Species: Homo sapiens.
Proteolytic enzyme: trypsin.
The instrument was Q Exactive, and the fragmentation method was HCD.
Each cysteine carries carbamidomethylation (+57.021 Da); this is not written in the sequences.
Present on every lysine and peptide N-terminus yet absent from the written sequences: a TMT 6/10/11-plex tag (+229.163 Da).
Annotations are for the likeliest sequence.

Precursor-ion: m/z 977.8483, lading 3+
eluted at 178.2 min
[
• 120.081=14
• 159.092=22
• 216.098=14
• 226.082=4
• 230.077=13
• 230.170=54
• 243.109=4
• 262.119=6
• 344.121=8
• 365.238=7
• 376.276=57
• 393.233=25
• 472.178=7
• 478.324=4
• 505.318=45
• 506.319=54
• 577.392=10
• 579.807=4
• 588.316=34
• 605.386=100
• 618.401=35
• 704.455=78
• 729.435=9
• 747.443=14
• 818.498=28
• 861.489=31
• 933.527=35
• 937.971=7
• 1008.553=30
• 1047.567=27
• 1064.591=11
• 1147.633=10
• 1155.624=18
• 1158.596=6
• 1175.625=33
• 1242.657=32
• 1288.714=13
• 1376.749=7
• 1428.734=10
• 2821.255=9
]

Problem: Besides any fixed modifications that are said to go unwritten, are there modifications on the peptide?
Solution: Negative.

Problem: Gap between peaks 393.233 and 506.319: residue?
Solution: The distance between the peaks is 113.086, which fits the residue mass of leucine or isoleucine (L/I), 113.084.

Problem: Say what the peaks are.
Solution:
m/z 376.276: y1+
m/z 505.318: y2+
m/z 618.401: y3+
m/z 747.443: y4+
m/z 861.489: y5+
m/z 1008.553: y6+
m/z 1155.624: y7+
m/z 1242.657: y8+
m/z 1428.734: y9+
m/z 393.233: b1+
m/z 506.319: b2+
m/z 605.386: b3+
m/z 704.455: b4+
m/z 818.498: b5+
m/z 933.527: b6+
m/z 1047.567: b7+
m/z 1175.625: b8+
m/z 1288.714: b9+
m/z 729.435: y4-H2O+
m/z 1158.596: b8-NH3+
m/z 365.238: a1+
m/z 478.324: a2+
m/z 577.392: a3+
m/z 1147.633: a8+
m/z 216.098: internal SQ
m/z 230.077: internal ND
m/z 243.109: internal NQ
m/z 262.119: internal FN
m/z 344.121: internal NDN
m/z 472.178: internal NDNQ
m/z 120.081: immonium F
m/z 159.092: immonium W
m/z 230.170: intact tag

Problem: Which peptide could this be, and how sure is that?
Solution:
  YLVVNDNQISQWSFFNELEK | secure

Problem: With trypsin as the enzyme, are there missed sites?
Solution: Zero.